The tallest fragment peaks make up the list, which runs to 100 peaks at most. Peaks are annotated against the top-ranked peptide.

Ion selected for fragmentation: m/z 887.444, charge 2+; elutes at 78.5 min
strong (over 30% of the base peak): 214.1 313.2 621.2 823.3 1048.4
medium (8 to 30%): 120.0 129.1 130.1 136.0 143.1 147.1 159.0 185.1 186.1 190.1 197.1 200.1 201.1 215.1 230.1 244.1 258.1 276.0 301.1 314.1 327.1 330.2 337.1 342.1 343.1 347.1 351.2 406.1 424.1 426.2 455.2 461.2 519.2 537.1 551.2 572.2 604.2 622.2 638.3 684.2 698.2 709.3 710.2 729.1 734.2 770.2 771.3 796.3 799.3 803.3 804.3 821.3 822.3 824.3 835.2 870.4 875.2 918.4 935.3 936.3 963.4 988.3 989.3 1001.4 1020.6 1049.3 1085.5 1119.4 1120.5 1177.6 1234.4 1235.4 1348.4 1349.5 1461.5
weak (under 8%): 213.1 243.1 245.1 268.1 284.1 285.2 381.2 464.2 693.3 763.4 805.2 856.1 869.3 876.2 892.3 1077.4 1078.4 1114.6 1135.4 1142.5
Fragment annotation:
- y(1), 147.1
- y(2), 276.0
- y(3), 347.1
- y(4), 461.2
- y(5), 621.2
- y(6), 734.2
- y(7), 821.3
- y(8), 935.3
- y(9), 1048.4
- y(10), 1119.4
- y(11), 1234.4
- y(12), 1348.4
- y(13), 1461.5
- b(2), 214.1
- b(3), 313.2
- b(4), 426.2
- y(1)-H2O, 129.1
- y(2)-H2O, 258.1
- y(5)-NH3, 604.2
- y(7)-H2O, 803.3
- b(2)-NH3, 197.1
- b(6)-NH3, 638.3
- b(7)-NH3, 709.3
- b(11)-H2O, 1135.4
- a(2), 186.1
- a(7), 698.2
- y(5) isotope, 622.2
- y(8) isotope, 936.3
- y(9) isotope, 1049.3
- y(10) isotope, 1120.5
- y(11) isotope, 1235.4
- y(12) isotope, 1349.5
Best hit: VNVLNDALNSIC(cam)NAEK
Match confidence: firm
Mods: carbamidomethylation on C12
Intensity explained: 43%
Cleavages seen: 14 of 15
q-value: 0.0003
Protein match: Uncharacterized protein (A0A913XZU8)
Organism: Exaiptasia diaphana
Neutral mass: 1772.873 Da
Order taken from the database: V1-N2

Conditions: The material is from Exaiptasia diaphana. Experimental condition: material: host tissue fraction (symbionts removed). Proteolytic enzyme: trypsin. The instrument was Orbitrap Fusion Lumos, and the fragmentation method was HCD. Low-resolution MS/MS; allow 0.5 m/z on fragment masses.